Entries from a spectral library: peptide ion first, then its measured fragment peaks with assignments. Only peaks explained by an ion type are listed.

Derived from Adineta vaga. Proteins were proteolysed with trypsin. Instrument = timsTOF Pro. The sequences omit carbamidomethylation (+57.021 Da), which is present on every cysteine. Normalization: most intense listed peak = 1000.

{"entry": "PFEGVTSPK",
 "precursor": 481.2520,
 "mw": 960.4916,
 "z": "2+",
 "mz": [717.379,864.445,588.335,331.199,699.366,244.165,432.244,217.135,245.128,613.299,334.140,530.259,502.267,700.349,432.726,531.313],
 "height": [1000,828,541,288,188,179,131,103,101,83,60,56,35,33,30,30],
 "ion": ["y7","y8","y6","y3","y7-H2O","y2","y4","a2","b2","b6-H2O","internal FEG","b5","a5","y7-NH3","y8^2","y5"]}
Estimated confidence: 99%

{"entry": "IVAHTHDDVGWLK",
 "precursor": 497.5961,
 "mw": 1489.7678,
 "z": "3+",
 "mz": [639.817,689.351,604.299,503.297,602.369,631.312,717.395,832.427,630.810,970.484,969.469,308.171,1070.530,680.850,595.796,595.294,680.351,260.199,1045.500,889.412,239.114,535.770,376.175,485.243,409.219,607.296,387.702],
 "height": [1000,682,435,433,430,430,370,364,317,291,280,266,234,207,203,184,183,182,126,104,103,95,78,77,74,73,73],
 "ion": ["y11^2","y12^2","y10^2","y4","y5","y11-NH3^2","y6","y7","y11-H2O^2","b9-H2O","y8","internal VAH","y9","y12-H2O^2 isotope","y10-H2O^2 isotope","y10-H2O^2","y12-H2O^2","y2","b10","b8","internal HT","y9^2","internal HTH","y8^2","internal VAHT","b11-H2O^2","b7^2"]}
Estimated confidence: 99%